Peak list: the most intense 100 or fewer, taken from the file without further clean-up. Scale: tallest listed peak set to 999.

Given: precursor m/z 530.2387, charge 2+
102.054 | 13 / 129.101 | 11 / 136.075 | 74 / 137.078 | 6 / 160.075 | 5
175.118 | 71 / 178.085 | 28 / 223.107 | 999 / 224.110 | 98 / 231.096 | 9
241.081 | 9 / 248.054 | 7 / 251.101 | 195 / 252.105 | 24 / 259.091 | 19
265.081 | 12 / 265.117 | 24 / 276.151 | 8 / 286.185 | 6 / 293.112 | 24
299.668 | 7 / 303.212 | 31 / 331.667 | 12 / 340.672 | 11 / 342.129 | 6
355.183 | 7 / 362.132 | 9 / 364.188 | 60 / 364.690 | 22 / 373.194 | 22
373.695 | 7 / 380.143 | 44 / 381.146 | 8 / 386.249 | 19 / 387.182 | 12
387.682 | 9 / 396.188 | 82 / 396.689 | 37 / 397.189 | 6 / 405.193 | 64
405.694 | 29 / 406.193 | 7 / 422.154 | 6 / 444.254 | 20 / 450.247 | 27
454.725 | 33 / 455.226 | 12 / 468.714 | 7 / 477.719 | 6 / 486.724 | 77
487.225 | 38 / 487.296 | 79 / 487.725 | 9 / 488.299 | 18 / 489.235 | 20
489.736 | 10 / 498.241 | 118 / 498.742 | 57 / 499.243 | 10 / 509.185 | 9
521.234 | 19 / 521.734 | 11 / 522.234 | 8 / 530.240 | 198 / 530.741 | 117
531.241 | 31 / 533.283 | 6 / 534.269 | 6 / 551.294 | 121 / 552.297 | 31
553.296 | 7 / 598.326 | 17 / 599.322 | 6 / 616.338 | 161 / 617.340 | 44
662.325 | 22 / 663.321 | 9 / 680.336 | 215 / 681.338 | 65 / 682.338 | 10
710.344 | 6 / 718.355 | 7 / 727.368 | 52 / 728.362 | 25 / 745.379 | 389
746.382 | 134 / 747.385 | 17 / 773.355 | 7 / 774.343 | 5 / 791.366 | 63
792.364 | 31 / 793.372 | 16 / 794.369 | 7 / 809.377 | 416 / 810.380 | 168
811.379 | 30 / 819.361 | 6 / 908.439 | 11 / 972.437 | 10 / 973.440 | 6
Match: SYEETM[Oxidation]KR
Chance of being right: 99%
Also possible: -
Modified residues: oxidation on M6
Elemental formula: C43H70N12O17S
Calculated mass: 1058.4703 Da
Share of listed intensity explained: 93%
From protein: 4-hydroxyphenylpyruvate dioxygenase (Fjoh_0729, A5FM06)
Residues: 114-121
Taxon: Flavobacterium johnsoniae
Residues whose order the peaks leave open: none
Matched peaks: [(102.054, "imm(E)"), (136.075, "imm(Y)"), (137.078, "imm(Y) isotope"), (175.118, "y1"), (223.107, "a2"), (224.110, "a2 isotope"), (231.096, "int. ET"), (241.081, "int. EE-H2O"), (251.101, "b2"), (252.105, "b2 isotope"), (259.091, "int. EE"), (265.117, "int. YE-CO"), (276.151, "y4^2+"), (286.185, "y2-NH3"), (293.112, "int. YE"), (303.212, "y2"), (331.667, "y5-H2O^2+"), (340.672, "y5^2+"), (362.132, "b3-H2O"), (373.194, "y6-CH4SO^2+"), (373.695, "y6-CH4SO^2+ isotope"), (380.143, "b3"), (381.146, "b3 isotope"), (386.249, "y3-CH4SO"), (396.188, "y6-H2O^2+"), (396.689, "y6-H2O^2+ isotope"), (397.189, "y6-H2O^2+ 2nd isotope"), (405.193, "y6^2+"), (405.694, "y6^2+ isotope"), (406.193, "y6^2+ 2nd isotope"), (422.154, "int. YEE"), (450.247, "y3"), (454.725, "y7-CH4SO^2+"), (455.226, "y7-CH4SO^2+ isotope"), (477.719, "y7-H2O^2+"), (486.724, "y7^2+"), (487.225, "y7^2+ isotope"), (487.296, "y4-CH4SO"), (487.725, "y7^2+ 2nd isotope"), (488.299, "y4-CH4SO isotope"), (498.241, "parent-CH4SO^2+"), (498.742, "parent-CH4SO^2+ isotope"), (499.243, "parent-CH4SO^2+ 2nd isotope"), (509.185, "b4"), (521.234, "parent-H2O^2+"), (521.734, "parent-H2O^2+ isotope"), (522.234, "parent-H2O^2+ 2nd isotope"), (530.240, "parent^2+"), (530.741, "parent^2+ isotope"), (531.241, "parent^2+ 2nd isotope"), (533.283, "y4-H2O"), (534.269, "y4-NH3"), (551.294, "y4"), (552.297, "y4 isotope"), (553.296, "y4 2nd isotope"), (616.338, "y5-CH4SO"), (617.340, "y5-CH4SO isotope"), (662.325, "y5-H2O"), (680.336, "y5"), (681.338, "y5 isotope"), (682.338, "y5 2nd isotope"), (745.379, "y6-CH4SO"), (746.382, "y6-CH4SO isotope"), (747.385, "y6-CH4SO 2nd isotope"), (791.366, "y6-H2O"), (792.364, "y6-H2O isotope"), (793.372, "y6-H2O 2nd isotope"), (794.369, "y6-H2O 3rd isotope"), (809.377, "y6"), (810.380, "y6 isotope"), (811.379, "y6 2nd isotope"), (908.439, "y7-CH4SO"), (972.437, "y7"), (973.440, "y7 isotope")]

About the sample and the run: Organism(s): Flavobacterium johnsoniae UW101. The protein sample was treated with trypsin for digestion. Acquisition instrument: Orbitrap Fusion Lumos.